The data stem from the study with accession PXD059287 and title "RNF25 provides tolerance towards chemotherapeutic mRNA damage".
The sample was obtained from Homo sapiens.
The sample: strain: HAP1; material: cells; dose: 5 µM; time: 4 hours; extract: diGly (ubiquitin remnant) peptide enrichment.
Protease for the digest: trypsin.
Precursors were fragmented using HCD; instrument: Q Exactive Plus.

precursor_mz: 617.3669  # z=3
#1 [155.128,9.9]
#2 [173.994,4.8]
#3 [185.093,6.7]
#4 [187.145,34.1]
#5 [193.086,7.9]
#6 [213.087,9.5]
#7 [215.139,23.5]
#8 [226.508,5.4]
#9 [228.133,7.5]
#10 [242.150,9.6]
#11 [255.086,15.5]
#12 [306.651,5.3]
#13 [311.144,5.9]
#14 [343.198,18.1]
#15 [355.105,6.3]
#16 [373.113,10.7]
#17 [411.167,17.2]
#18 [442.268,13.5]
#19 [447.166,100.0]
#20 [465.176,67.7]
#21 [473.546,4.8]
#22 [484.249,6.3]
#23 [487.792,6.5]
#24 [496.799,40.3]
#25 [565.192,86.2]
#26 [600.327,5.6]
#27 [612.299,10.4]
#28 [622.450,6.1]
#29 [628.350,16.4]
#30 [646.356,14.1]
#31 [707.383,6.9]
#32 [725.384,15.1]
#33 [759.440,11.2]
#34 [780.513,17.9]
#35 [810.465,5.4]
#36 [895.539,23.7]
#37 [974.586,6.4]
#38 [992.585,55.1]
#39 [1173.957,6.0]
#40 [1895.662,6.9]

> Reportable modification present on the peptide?
Yes, list a heavy SILAC label on K17.

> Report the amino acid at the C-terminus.
It is lysine (K).

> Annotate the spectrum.
155.128: y_1, 185.093: internal PD-CO, 187.145: a_2, 213.087: internal PD, 215.139: b_2, 242.150: internal LQ, 343.198: b_3, 442.268: b_4, 487.792: y_9-H2O^2+, 496.799: y_9^2+, 612.299: internal PDGTLQ, 622.450: y_5, 628.350: b_6-H2O, 646.356: b_6, 759.440: b_7, 780.513: y_7, 895.539: y_8, 974.586: y_9-H2O, 992.585: y_9

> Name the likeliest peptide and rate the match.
{"TLQVFGIVPDGTLQLLK(+8.01)": "99%"}